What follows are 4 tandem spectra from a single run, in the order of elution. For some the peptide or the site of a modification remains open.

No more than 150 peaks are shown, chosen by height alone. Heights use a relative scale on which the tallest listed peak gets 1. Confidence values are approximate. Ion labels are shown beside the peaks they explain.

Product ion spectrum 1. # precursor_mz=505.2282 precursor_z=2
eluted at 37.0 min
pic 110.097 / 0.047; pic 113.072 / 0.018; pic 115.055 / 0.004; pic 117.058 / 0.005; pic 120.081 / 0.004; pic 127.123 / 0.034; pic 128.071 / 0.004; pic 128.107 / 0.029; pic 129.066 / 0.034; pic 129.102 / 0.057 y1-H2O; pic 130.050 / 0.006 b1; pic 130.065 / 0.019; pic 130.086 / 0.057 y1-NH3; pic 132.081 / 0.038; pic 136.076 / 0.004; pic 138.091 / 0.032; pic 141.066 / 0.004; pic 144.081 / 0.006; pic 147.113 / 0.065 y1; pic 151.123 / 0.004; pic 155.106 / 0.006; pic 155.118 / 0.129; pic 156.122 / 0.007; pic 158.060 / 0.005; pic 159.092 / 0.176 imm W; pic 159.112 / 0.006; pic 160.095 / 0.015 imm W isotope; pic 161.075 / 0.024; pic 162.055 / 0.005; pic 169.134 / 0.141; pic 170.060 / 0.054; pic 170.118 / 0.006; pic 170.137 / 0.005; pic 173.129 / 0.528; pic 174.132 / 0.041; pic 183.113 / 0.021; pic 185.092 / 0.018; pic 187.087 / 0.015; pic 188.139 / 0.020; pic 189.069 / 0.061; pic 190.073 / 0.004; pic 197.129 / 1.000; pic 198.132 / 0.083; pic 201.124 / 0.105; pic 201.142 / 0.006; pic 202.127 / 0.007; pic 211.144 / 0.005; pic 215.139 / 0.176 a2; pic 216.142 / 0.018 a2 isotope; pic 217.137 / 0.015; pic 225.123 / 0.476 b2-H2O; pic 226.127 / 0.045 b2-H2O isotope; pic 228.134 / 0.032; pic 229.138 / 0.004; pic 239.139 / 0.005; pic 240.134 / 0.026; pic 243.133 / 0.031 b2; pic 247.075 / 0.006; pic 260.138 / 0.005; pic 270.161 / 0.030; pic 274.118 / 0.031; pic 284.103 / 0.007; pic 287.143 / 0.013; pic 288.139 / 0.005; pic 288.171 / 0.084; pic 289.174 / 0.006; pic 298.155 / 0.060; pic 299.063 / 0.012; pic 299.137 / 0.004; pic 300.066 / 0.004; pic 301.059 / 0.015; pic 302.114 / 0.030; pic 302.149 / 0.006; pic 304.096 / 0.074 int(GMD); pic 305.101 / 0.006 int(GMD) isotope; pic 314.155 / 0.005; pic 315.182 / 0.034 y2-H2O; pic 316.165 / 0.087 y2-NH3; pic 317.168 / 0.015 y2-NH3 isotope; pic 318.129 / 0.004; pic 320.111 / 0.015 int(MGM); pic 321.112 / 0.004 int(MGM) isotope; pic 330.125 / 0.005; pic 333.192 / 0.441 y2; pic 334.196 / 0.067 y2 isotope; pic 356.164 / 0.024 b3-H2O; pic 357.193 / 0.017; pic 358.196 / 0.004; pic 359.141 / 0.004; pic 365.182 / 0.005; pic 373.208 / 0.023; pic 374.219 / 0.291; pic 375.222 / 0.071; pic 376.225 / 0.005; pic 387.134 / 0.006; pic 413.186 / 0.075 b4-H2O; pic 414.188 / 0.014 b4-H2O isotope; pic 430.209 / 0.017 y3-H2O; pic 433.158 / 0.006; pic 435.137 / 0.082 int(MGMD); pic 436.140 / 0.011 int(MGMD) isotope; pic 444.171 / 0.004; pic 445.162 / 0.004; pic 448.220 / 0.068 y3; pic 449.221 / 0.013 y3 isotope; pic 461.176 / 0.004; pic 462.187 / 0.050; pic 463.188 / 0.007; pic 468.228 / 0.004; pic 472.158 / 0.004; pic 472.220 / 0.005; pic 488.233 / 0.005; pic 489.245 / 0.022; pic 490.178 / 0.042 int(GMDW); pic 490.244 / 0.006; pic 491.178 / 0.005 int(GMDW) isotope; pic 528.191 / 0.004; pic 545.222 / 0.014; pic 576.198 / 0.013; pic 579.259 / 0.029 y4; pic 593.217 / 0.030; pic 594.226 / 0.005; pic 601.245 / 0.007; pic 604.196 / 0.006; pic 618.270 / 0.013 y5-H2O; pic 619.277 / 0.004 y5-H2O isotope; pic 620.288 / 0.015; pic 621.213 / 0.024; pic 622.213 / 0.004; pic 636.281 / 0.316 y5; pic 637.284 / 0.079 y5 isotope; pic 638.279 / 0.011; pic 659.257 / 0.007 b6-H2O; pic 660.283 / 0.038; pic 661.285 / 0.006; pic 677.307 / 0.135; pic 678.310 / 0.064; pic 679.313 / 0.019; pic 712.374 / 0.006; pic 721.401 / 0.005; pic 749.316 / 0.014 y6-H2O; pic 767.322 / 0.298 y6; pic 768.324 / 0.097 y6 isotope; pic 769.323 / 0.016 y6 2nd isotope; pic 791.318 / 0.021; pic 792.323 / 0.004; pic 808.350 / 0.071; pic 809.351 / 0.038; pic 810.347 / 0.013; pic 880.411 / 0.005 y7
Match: (ac)-SLMGMDWK (0.99)
PTMs: acetylation on the N-terminus
Backbone bonds with an ion: 7 of 7

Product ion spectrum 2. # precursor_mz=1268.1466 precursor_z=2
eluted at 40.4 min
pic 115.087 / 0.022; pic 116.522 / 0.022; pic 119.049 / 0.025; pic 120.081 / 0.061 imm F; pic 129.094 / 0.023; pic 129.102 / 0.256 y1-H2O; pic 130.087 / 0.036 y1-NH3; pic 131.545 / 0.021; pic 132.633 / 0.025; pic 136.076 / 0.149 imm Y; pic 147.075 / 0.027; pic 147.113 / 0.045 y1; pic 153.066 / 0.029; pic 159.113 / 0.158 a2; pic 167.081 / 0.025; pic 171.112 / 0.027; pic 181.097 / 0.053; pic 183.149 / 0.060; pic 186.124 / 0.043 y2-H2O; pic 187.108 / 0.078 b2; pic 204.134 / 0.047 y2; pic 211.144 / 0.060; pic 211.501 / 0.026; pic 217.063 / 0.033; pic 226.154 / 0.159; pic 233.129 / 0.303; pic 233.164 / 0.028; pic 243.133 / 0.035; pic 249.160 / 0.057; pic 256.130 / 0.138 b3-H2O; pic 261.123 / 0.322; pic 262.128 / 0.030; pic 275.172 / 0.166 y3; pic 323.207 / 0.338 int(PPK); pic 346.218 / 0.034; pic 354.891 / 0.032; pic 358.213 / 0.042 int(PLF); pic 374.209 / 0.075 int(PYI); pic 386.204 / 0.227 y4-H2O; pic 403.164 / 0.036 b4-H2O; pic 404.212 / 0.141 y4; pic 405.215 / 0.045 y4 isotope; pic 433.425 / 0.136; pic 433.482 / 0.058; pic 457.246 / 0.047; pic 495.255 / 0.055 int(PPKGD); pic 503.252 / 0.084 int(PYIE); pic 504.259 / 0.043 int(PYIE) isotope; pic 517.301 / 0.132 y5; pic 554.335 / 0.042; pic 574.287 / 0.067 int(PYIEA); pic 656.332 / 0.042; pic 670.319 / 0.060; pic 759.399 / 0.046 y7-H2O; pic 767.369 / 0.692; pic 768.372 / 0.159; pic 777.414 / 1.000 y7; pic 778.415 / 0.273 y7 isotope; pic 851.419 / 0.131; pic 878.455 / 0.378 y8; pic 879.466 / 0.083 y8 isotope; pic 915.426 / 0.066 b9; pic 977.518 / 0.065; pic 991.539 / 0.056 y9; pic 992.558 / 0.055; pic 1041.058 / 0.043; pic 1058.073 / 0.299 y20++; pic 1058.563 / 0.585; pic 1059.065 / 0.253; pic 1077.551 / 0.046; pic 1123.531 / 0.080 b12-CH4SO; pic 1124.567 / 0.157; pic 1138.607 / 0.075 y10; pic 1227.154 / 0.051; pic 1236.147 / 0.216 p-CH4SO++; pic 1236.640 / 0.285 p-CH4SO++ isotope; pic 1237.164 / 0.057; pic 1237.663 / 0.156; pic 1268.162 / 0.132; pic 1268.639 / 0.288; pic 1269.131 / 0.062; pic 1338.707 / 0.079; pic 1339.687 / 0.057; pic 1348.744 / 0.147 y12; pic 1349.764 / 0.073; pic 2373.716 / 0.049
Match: SVSM(ox)PPKGDSGQPLFLTPYIEAGK (0.99)
PTMs: oxidation on M4
Backbone bonds with an ion: 13 of 23

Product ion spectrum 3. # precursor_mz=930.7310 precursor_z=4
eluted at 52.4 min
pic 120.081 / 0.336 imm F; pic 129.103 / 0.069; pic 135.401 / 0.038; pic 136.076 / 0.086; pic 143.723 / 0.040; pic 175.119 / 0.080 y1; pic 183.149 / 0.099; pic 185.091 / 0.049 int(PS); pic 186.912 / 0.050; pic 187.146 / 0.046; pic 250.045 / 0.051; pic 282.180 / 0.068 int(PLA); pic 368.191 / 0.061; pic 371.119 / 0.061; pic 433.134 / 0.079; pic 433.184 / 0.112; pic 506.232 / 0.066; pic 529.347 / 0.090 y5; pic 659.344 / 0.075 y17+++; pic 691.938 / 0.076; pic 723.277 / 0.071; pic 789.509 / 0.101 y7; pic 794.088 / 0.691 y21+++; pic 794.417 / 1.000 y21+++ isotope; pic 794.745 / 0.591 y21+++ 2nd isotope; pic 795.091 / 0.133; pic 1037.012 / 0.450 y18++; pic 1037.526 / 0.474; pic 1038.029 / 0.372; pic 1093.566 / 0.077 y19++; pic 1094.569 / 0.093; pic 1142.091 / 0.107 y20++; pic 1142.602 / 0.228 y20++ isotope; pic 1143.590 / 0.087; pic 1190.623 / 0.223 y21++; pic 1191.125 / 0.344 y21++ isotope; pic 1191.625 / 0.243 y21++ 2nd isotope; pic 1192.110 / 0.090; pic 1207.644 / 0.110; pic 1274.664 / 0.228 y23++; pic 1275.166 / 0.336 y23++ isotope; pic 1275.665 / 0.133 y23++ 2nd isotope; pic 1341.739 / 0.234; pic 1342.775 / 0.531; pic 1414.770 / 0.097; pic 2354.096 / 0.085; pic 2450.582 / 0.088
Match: GSFPLAAAGPSQSPAPPLPEEDRMDLNPSFLGIALR as its M+1 isotope (0.90)
PTMs: none
Backbone bonds with an ion: 9 of 35

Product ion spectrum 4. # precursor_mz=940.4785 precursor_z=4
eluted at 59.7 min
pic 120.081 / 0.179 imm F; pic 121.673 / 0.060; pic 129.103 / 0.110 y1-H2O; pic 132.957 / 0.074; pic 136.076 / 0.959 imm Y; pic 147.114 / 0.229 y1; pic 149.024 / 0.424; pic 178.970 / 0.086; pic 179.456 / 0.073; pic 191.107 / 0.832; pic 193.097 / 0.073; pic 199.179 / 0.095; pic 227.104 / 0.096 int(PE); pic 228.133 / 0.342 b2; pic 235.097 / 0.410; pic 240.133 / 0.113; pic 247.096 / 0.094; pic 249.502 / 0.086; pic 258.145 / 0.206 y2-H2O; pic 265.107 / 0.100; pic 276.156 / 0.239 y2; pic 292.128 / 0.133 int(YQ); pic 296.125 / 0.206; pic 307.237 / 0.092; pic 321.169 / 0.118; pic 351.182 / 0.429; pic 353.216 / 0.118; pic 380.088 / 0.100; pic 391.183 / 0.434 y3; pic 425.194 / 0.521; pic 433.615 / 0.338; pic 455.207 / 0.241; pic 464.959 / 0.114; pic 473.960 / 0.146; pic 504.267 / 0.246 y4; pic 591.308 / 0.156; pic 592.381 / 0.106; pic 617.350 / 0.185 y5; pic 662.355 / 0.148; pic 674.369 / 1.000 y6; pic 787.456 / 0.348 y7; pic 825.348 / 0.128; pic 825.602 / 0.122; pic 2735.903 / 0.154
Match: INLNGIAIGDGYSDPESIIGGYAEFLYQIGLLDEK as its M+1 isotope (0.60)

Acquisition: The sample is from Homo sapiens. The protein sample was treated with trypsin for digestion. Fragmentation | HCD.